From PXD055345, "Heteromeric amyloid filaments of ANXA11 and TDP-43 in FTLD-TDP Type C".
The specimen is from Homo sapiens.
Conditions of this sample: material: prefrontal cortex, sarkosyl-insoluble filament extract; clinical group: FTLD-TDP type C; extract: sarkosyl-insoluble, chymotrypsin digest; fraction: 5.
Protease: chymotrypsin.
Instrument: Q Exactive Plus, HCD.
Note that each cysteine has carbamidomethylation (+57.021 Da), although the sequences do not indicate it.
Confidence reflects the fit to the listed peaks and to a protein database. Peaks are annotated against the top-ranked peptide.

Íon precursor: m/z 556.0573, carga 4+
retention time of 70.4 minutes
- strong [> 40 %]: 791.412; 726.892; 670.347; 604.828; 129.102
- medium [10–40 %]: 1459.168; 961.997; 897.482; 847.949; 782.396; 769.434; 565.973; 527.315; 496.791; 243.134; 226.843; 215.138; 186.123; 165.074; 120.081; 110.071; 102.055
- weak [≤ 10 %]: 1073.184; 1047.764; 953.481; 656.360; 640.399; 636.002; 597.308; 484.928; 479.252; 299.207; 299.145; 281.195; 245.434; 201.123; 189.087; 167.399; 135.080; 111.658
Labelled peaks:
y9^2 496.79
y11^2 +TD 604.83
y12^2 +M 670.35
y13^2 +I 726.89
y13^3 484.93
y14^2 +E 791.41
y15^2 +I 847.95
y16^2 +V 897.48
y17^2 +E 962.00
b2 +GK 186.12
b3 +I 299.21
b5 +EV 527.32
b6 +I 640.40
b7 +E 769.43
y14-H2O^2 782.40
y17-NH3^2 953.48
b3-H2O 281.20
internal IE-CO 215.14
internal IE 243.13
imm(E) 102.06
imm(F) 120.08
Rank 1: GKIEVIEIMTDRGSGKKRGF, fairly high
Molecular formula: C96H165N29O29S | Monoisotopic mass: 2220.2049 Da | Error: -2.1 ppm | Backbone bonds with an ion: 9 of 19 | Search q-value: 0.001 | Order not shown by the fragments: G1-K2, T10-D11, R12-F20